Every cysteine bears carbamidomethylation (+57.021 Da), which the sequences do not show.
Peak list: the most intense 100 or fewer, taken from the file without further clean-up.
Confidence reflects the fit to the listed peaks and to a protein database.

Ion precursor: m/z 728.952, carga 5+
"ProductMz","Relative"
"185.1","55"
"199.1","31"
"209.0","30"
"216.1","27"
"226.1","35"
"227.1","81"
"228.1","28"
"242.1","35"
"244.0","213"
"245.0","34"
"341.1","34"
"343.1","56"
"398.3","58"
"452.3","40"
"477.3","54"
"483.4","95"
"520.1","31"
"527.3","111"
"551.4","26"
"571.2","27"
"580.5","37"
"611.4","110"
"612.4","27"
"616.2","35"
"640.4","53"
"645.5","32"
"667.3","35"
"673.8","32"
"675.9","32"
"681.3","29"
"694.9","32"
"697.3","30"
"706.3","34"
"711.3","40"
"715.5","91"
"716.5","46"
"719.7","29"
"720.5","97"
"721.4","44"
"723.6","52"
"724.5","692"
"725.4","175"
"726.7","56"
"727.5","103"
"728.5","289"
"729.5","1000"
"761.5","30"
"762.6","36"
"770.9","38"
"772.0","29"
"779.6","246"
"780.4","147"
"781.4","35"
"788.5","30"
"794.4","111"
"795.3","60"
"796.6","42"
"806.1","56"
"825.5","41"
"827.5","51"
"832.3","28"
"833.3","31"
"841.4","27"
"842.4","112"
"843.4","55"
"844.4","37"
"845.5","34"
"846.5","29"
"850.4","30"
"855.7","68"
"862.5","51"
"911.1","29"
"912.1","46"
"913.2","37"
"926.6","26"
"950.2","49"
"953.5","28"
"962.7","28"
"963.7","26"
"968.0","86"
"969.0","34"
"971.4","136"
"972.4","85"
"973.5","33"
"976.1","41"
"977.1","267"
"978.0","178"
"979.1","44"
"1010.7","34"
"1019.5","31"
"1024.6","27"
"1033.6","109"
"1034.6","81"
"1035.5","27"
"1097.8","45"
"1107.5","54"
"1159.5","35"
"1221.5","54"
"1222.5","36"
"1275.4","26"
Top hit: DQVAEK[+8.0142]DPTQHK[+8.0142]EDEGEIQPENK[+8.0142]EDSIENVR[+10.0083]
Estimated confidence: near certain
Alternatives: none
Chemical formula: C124[13C]24H236N34[15N]10O61
Calculated mass: 3639.7226 Da
Organism: Homo sapiens
Precursor neutral mass: 3639.724 Da
Order not shown by the fragments: D1-Q2, A4-D7, P8-E17, I18-Q19, P20-E21, D25-S26, N29-V30
Peak labels:
- 724.5: y12 2+
- 977.1: b17 2+
- 244.0: b2
- 971.4: y8
- 842.4: y7
- 527.3: y4
- 794.4: b7
- 611.4: y10 2+
- 1033.6: b18 2+ or y26 3+
- 968.0: b17-H2O 2+
- 972.4: y8 iso1
- 227.1: b2-NH3
- 795.3: b7 iso1
- 398.3: y3
- 343.1: b3
- 185.1: y1
- 843.4: y7 iso1
- 1221.5: y10
- 1107.5: y9
- 640.4: y5
- 1222.5: y10 iso1
- 226.1: b2-H2O
- 216.1: a2

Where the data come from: Source organism: Homo sapiens. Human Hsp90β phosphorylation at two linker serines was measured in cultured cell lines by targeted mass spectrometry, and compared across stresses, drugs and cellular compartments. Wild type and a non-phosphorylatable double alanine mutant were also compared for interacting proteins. Recorded on Orbitrap Fusion. Fragment masses are of low resolution, good to about 0.5 m/z.